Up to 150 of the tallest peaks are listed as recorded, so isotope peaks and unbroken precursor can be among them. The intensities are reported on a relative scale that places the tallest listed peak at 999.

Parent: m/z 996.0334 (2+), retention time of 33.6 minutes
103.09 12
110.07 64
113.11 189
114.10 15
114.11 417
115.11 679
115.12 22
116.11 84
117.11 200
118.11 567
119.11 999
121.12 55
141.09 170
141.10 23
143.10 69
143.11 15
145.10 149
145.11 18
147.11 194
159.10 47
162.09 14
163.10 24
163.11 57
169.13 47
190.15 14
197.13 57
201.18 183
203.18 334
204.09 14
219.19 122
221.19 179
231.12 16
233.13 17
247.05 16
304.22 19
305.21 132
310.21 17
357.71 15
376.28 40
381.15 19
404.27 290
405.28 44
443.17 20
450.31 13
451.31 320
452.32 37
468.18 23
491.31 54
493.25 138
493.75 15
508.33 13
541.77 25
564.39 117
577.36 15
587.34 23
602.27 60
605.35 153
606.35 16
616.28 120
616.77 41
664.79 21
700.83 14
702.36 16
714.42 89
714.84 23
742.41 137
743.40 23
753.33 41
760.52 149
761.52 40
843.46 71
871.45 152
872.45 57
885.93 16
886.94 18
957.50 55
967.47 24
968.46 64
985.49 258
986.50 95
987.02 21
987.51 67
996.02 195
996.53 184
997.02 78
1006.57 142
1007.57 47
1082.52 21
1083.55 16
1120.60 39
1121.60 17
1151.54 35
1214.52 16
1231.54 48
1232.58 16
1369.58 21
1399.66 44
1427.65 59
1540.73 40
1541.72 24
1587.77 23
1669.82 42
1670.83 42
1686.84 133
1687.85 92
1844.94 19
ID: (itraq8)-VSNHENPC(mmts)PVIK(itraq8)
Probability correct: 99%
Close rivals: nothing close
Modifications: an iTRAQ 8-plex tag on the N-terminus, methylthio (MMTS) blocking on C8 and an iTRAQ 8-plex tag on K12
Mass error: -3.4 ppm
Intensity explained: 74%
Cleavages seen: 11 of 11
Precursor neutral mass: 1990.052 Da
Residues whose order the peaks leave open: none
Peak annotations: 110.07 = imm. H, 113.11 = reporter, 114.10 = reporter, 114.11 = reporter, 115.11 = reporter, 115.12 = reporter, 116.11 = reporter, 117.11 = reporter, 118.11 = reporter, 119.11 = reporter, 121.12 = reporter, 169.13 = internal-PV-CO, 197.13 = internal-PV, 247.05 = internal-PC(mmts), 305.21 = cleaved tag, 310.21 = internal-PVI, 376.28 = a1, 381.15 = internal-NHE, 404.27 = b1, 405.28 = b1 iso1, 443.17 = internal-PC(mmts)PV, 451.31 = y1, 452.32 = y1 iso1, 468.18 = internal-SNHE, 491.31 = b2, 493.25 = b6++, 493.75 = b6++ iso1, 541.77 = b7++, 564.39 = y2, 577.36 = a3, 587.34 = b3-H2O, 605.35 = b3, 606.35 = b3 iso1, 616.28 = b8++, 616.77 = b8++ iso1, 664.79 = b9++, 742.41 = b4, 743.40 = b4 iso1, 760.52 = y4, 761.52 = y4 iso1, 843.46 = a5, 871.45 = b5, 872.45 = b5 iso1, 957.50 = a6, 967.47 = b6-H2O, 968.46 = b6-NH3, 985.49 = b6, 986.50 = b6 iso1, 987.02 = precursor-H2O++, 996.02 = precursor++, 996.53 = precursor++ iso1, 1006.57 = y6, 1007.57 = y6 iso1, 1082.52 = b7, 1120.60 = y7, 1121.60 = y7 iso1, 1214.52 = b8-NH3, 1231.54 = b8, 1399.66 = a10, 1427.65 = b10, 1540.73 = b11, 1541.72 = b11 iso1, 1587.77 = y11

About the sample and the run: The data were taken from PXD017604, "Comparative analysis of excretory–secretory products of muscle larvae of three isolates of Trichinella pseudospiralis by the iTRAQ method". Sample origin: Trichinella pseudospiralis. Excretory-secretory products of muscle larvae from three geographic isolates of Trichinella pseudospiralis (Russia, USA, Australia) were compared by iTRAQ-based quantitative proteomics. Each isolate was labelled with two iTRAQ channels, and all six were pooled, so every run holds all isolates. Conditions of this sample: material: excretory-secretory products of muscle larvae; time: muscle larva stage; isolates mixed: USA, Australia, Russia (2 channels each). For digestion, trypsin was used. Data acquired on Q Exactive.